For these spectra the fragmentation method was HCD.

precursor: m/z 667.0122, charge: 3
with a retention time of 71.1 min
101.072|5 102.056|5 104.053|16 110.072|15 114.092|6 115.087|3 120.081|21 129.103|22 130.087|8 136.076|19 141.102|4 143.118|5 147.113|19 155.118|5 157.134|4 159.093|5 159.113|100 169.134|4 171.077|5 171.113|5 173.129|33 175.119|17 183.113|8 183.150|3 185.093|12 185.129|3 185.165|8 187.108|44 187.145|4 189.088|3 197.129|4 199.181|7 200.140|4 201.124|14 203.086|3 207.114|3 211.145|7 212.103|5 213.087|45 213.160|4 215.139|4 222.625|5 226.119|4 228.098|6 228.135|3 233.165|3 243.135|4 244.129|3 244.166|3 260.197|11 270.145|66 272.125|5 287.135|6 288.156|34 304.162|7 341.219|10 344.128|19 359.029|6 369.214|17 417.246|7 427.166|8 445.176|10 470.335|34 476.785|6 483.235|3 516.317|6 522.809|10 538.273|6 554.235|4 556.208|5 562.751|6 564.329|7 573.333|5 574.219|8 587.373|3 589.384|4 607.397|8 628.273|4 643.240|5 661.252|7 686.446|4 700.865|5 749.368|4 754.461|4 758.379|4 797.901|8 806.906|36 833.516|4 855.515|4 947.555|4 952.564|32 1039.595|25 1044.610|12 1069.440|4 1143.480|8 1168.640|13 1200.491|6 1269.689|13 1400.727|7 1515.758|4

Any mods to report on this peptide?
No, none to report.

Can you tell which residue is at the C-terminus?
K, that is, lysine.

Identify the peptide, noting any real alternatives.
SVTVPDMTESPTFHPLLK
Match confidence: 99%
Could also be: none close

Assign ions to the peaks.
mz,ion
147.113,y1 +K
260.197,y2 +L
187.145,y3++ +L
470.335,y4 +P
607.397,y5 +H
754.461,y6 +F
855.515,y7 +T
952.564,y8 +P
476.785,y8++
1039.595,y9 +S
1168.640,y10 +E
1269.689,y11 +T
1400.727,y12 +M
700.865,y12++
1515.758,y13 +D
758.379,y13++
806.906,y14++ +P
187.108,b2 +SV
288.156,b3 +T
129.103,y1-H2O
130.087,y1-NH3
797.901,y14-H2O++
270.145,b3-H2O
369.214,b4-H2O
159.113,a2
169.134,int(VP-CO)
173.129,int(VT-CO)
183.113,int(VT-H2O)
183.150,int(PL-CO)
185.093,int(SP)
197.129,int(VP)
201.124,int(VT)
211.145,int(PL)
213.087,int(PD)
344.128,int(PDM)
445.176,int(PDMT)
483.235,int(PTFH)
574.219,int(PDMTE)
661.252,int(PDMTES)
102.056,imm(E)
104.053,imm(M)
110.072,imm(H)
120.081,imm(F)

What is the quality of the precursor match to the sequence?
The m/z calculates to 667.0117, so the error is +0.8 ppm.

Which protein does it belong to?
Ectopic P granules protein 5 homolog (EPG5, Q9HCE0), residues 994 to 1011.